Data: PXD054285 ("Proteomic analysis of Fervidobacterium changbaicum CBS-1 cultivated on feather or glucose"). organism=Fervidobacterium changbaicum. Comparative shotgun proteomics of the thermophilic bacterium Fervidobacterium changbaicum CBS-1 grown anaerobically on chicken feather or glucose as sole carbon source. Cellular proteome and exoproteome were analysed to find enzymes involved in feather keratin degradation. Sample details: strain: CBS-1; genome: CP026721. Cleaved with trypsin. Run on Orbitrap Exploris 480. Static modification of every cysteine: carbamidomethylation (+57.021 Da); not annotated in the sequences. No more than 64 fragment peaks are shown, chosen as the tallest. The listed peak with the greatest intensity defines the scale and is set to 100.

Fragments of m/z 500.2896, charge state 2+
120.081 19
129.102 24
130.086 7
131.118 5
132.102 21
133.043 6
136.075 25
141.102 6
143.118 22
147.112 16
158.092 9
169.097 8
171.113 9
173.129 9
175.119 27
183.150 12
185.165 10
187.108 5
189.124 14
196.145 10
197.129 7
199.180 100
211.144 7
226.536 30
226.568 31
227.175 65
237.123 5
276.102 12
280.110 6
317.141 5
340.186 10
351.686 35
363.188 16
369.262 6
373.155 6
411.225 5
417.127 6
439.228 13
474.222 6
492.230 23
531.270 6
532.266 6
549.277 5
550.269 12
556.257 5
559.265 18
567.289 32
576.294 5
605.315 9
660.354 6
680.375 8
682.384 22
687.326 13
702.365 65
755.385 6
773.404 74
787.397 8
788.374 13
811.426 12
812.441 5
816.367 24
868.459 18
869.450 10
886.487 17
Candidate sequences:
  ILAPIESEK, 0.99
PTMs: none | Elemental formula: C45H78N10O15 | Calculated mass: 998.5648 Da | Explained intensity: 49% | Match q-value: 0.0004 | Species: Fervidobacterium changbaicum | Observed mass: 998.565 Da | Order not shown by the fragments: S7-E8
Annotated peaks: 147.112 -> y(1) +K | 363.188 -> y(3) +SE | 492.230 -> y(4) +E | 605.315 -> y(5) +I | 702.365 -> y(6) +P | 351.686 -> y(6)^2 | 773.404 -> y(7) +A | 886.487 -> y(8) +L | 227.175 -> b(2) +IL | 129.102 -> y(1)-H2O | 130.086 -> y(1)-NH3 | 474.222 -> y(4)-H2O | 755.385 -> y(7)-H2O | 199.180 -> a(2) | 141.102 -> internal AP-CO | 169.097 -> internal AP | 183.150 -> internal PI-CO | 211.144 -> internal PI | 340.186 -> internal PIE | 411.225 -> internal APIE | 556.257 -> internal PIESE